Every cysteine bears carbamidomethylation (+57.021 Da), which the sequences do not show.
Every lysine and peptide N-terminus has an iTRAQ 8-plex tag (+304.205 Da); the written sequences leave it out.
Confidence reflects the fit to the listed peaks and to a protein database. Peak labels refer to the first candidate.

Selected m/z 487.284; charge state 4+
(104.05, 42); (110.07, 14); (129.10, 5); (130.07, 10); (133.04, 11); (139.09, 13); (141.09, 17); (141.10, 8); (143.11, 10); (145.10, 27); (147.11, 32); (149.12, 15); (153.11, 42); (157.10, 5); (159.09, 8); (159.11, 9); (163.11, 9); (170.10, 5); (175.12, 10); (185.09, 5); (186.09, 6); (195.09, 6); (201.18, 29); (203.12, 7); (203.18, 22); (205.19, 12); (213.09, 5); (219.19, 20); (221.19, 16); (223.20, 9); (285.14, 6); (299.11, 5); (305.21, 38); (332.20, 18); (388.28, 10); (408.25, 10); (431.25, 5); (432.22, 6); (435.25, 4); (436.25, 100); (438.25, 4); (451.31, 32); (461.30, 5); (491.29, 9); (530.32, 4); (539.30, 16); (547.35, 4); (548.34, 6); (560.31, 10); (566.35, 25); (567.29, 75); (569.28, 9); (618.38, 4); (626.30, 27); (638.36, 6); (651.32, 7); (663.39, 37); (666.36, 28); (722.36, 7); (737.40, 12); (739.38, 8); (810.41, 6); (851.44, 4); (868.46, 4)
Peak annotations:
immonium M 104.05
int PD-CO 185.09
int AN 186.09
int PD 213.09
tag ion 305.21
y3^2 332.20
a1 408.25
b1 436.25
y1 451.31
a2 539.30
int NK 547.35
y2-H2O 548.34
y2 566.35
b2 567.29
int ANK 618.38
a3 638.36
y3 663.39
b3 666.36
b4 737.40
b5 851.44
Ranked matches:
1) MMVANKPDK | 99%
Modifications: only the fixed ones | Chemical formula: C64[13C]21H148N21[15N]3O22S2 | Share of listed intensity explained: 48% | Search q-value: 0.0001 | Organism: Capra hircus | Residues the ladder does not order: none
Looks chimeric with: WCAIGHQER (3+, m/z 487.58): y1 175.12, y3 432.22, y5 626.30, b2 651.32, b3 722.36, y6 739.38

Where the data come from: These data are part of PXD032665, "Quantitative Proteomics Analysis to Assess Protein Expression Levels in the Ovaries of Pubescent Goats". The sample under study is from Capra hircus. Conditions of this sample: strain: Anhui white goat; material: ovary; itraq mix: prepubertal and pubertal ovaries. The digest was prepared with trypsin. Source instrument: Q Exactive HF.